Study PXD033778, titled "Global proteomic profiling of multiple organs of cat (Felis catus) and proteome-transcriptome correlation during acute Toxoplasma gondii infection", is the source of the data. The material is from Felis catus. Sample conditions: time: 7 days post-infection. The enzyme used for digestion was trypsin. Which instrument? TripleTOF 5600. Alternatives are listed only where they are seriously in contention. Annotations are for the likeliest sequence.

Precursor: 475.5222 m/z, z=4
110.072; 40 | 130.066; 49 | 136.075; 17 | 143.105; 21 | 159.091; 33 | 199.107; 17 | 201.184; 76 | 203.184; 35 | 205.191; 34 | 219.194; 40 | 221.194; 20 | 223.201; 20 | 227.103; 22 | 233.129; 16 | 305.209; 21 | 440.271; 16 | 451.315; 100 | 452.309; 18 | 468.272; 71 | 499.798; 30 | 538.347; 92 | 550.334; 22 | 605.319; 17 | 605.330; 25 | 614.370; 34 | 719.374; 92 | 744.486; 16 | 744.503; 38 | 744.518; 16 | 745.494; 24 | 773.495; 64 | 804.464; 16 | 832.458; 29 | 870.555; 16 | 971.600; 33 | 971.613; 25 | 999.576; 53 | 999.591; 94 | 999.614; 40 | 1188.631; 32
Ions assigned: 451.32 = y1; 719.37 = b3; 468.27 = b1; 110.07 = imm. H; 614.37 = y2; 159.09 = imm. W; 1188.63 = b7; 832.46 = b4; 605.33 = b2; 305.21 = tag ion; 136.08 = imm. Y; 804.46 = a4; 440.27 = a1
Putative peptide: (itraq8)-YHNLIWGPYK(itraq8) 0.99
Calculated mass: 1898.0664 Da; Precursor mass error: -3.5 ppm; Explained intensity: 36%; Bond coverage: 7 of 9; Species: Felis catus